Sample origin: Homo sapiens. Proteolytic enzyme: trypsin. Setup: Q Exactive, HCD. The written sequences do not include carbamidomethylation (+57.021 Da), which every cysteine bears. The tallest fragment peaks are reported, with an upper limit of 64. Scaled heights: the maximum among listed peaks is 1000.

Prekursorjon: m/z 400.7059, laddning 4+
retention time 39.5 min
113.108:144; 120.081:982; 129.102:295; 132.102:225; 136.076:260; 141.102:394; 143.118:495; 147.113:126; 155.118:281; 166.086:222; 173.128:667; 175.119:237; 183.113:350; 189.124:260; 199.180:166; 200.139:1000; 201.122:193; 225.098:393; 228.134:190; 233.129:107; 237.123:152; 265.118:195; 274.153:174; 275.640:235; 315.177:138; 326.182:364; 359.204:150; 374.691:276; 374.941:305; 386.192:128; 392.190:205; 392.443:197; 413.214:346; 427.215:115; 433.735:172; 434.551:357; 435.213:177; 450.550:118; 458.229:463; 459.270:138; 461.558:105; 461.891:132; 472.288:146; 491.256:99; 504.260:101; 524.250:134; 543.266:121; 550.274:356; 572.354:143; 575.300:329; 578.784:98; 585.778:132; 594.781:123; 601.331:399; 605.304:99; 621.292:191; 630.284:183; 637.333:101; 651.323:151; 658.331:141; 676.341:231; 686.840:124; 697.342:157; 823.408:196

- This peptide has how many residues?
  It has 14 residues.

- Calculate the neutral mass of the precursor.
  Take the m/z, subtract 1.00728, multiply what remains by 4, and you get 1598.794 Da.

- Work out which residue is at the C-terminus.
  L/I (leucine or isoleucine).

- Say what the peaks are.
  132.102 (y1); 189.124 (y2); 326.182 (y3); 413.214 (y4); 550.274 (y5); 275.640 (y5^2); 697.342 (y6); 651.323 (y11^2); 434.551 (y11^3); 686.840 (y12^2); 458.229 (y12^3); 228.134 (b2); 200.139 (a2); 315.177 (ASR internal); 504.260 (SRPY internal); 120.081 (immonium F); 136.076 (immonium Y)

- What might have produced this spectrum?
  NLASRPYTFHSHGI (99%)

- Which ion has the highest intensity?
  The signal at m/z 200.139 is annotated a2: the first 2 residues (NL), charge 1+, minus CO.

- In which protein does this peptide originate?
  Ceruloplasmin (CP, P00450), residues 111 to 124.

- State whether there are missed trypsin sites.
  Missed cleavages: none.